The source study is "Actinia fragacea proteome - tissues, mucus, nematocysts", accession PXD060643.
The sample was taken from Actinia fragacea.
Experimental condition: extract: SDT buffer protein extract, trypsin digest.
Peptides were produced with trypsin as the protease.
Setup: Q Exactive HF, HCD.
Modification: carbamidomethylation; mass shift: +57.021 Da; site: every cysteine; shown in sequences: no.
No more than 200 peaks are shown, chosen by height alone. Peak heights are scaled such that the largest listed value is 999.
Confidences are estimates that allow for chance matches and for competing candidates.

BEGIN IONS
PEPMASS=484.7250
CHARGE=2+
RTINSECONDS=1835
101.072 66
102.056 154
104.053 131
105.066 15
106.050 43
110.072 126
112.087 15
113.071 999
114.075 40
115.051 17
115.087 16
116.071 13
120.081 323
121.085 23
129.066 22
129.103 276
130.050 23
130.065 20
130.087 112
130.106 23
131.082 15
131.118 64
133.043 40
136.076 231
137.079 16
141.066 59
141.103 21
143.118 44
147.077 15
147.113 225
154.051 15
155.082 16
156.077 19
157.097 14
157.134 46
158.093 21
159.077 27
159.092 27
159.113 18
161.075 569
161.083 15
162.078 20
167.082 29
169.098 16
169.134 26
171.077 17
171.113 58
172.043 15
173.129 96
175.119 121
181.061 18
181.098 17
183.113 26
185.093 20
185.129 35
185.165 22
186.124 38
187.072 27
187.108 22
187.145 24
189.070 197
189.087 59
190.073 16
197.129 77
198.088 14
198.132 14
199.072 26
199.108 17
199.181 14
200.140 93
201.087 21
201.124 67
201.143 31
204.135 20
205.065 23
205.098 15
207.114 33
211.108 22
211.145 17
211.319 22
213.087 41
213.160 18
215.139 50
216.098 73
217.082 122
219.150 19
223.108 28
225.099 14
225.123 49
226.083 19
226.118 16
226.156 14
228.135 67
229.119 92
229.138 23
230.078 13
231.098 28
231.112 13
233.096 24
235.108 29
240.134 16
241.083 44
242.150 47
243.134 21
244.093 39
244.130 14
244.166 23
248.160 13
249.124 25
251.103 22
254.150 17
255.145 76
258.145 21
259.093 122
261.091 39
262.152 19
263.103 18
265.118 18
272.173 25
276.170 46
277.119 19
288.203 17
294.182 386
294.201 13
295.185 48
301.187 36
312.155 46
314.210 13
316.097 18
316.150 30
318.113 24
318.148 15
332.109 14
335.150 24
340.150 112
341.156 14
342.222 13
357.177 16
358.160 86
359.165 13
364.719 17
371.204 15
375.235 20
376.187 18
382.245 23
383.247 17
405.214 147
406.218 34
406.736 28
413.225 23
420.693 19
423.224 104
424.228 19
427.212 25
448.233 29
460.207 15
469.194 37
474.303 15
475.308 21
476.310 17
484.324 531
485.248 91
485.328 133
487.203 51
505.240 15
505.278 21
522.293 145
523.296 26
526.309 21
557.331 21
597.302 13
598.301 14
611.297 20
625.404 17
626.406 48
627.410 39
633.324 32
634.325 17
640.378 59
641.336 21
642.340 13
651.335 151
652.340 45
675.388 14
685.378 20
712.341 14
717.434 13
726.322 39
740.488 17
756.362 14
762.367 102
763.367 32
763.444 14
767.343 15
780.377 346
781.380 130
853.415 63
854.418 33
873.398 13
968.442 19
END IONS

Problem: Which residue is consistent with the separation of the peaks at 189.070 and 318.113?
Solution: Between the peaks lies a gap of 129.043, matching glutamate (E), for which the residue mass is 129.043.

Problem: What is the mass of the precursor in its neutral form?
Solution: M = (m/z − 1.00728) × 2 = 967.435 Da.

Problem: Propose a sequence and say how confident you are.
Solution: GMEEVEFK
P(correct): 99%

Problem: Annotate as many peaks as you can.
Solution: 102.056 immonium E, 104.053 immonium M, 120.081 immonium F, 121.085 immonium F isotope, 129.103 y1-H2O+, 130.087 y1-NH3+, 147.113 y1+, 161.075 a2+, 162.078 a2+ isotope, 189.070 b2+, 190.073 b2+ isotope, 276.170 y2-H2O+, 294.182 y2+, 295.185 y2+ isotope, 318.113 b3+, 340.150 internal EEV-H2O, 341.156 internal EEV-H2O isotope, 358.160 internal EEV, 359.165 internal EEV isotope, 376.187 internal VEF, 405.214 y3-H2O+, 406.218 y3-H2O+ isotope, 423.224 y3+, 424.228 y3+ isotope, 487.203 internal EEVE, 522.293 y4+, 523.296 y4+ isotope, 633.324 y5-H2O+, 634.325 y5-H2O+ isotope, 651.335 y5+, 652.340 y5+ isotope, 762.367 y6-H2O+, 763.367 y6-H2O+ isotope, 780.377 y6+, 781.380 y6+ isotope, 968.442 precursor+

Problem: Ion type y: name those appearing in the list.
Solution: y1, y2, y3, y4, y5 and y6.